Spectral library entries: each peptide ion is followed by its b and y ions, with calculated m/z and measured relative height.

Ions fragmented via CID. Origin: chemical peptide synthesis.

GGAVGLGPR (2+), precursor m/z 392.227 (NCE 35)
115.0502 1 b2
175.1190 1 y1
186.0873 14 b3
221.6423 1 y4++
250.1530 1 y5++
272.1717 9 y2
285.1557 44 b4
299.6872 6 y6++
329.1932 71 y3
335.2057 11 y7++
342.1772 11 b5
363.7165 1 y8++
442.2773 17 y4
455.2613 53 b6
499.2987 100 y5
512.2827 7 b7
598.3671 15 y6
609.3355 1 b8
669.4042 1 y7

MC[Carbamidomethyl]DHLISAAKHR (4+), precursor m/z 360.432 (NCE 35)
147.4291 1 y3+++
156.5926 4 y2++
171.1082 1 y4+++
175.1190 6 y1
220.6400 1 y3++
256.1586 1 y4++
292.0784 2 b2
312.1779 8 y2
329.1278 3 b5++
335.1932 8 y6++
344.8736 6 y9+++
376.5161 1 b10+++
383.2159 8 y10+++
422.2024 3 b11+++
436.5594 100 y11+++
440.2728 2 y3
448.2773 8 y8++
464.7044 1 b8++
500.2230 1 b9++
511.3099 1 y4
516.8067 2 y9++
544.1642 3 b4
564.2704 1 b10++
574.3202 1 y10++
582.3470 1 y5
654.3355 1 y11++
657.2484 1 b5
669.3791 1 y6
770.3324 1 b6
782.4631 1 y7
857.3644 1 b7
895.5472 1 y8
928.4016 1 b8
999.4387 1 b9

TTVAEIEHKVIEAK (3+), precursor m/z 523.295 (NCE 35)
147.1128 1 y1
203.1026 8 b2
218.1499 9 y2
280.1761 1 y5++
302.1711 1 b3
344.2236 1 y6++
347.1925 1 y3
373.2082 1 b4
412.7531 4 y7++
460.2766 1 y4
477.2744 1 y8++
505.2693 4 b9++
533.8164 3 y9++
554.8035 1 b10++
559.3450 2 y5
598.3377 8 y10++
615.3348 1 b6
675.8668 23 b12++
683.3904 100 y12++
687.4399 1 y6
711.3854 1 b13++
733.9143 6 y13++
744.3774 1 b7
824.4988 1 y7
881.4363 1 b8
953.5414 1 y8
1009.5313 1 b9
1221.6837 1 b11

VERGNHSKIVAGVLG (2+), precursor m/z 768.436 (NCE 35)
288.1918 1 y3
345.2133 1 y4
385.2194 1 b3
416.2504 1 y5
422.2686 1 y9++
442.2408 3 b4
511.2805 3 b9++
515.3188 1 y6
556.2838 17 b5
560.8147 7 b10++
576.3302 2 y12++
596.3333 43 b11++
624.8440 13 b12++
628.4028 2 y7
654.3807 7 y13++
674.3782 52 b13++
693.3427 100 b6
718.9020 1 y14++
730.9202 89 b14++
756.4978 2 y8
780.3748 4 b7
843.5298 2 y9
908.4697 6 b8
980.5887 1 y10
1021.5538 8 b9
1094.6317 1 y11
1120.6222 8 b10
1151.6531 1 y12
1191.6593 2 b11
1307.7543 1 y13
1347.7491 1 b13